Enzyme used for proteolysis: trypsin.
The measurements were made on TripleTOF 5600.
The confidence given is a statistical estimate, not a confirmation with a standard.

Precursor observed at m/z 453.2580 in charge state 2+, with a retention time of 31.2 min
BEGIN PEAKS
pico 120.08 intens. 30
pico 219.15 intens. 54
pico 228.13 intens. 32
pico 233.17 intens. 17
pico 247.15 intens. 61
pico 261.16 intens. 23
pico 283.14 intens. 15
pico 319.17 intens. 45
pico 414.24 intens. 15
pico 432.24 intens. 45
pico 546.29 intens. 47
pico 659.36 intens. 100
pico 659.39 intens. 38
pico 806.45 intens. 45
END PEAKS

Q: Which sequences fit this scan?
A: VFLNIGDK (prob. 99%)

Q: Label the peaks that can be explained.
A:
659.36: y6
247.15: b2
219.15: a2
546.29: y5
319.17: y3
432.24: y4
806.45: y7
228.13: internal LN
120.08: immonium F
261.16: internal FL
414.24: y4-H2O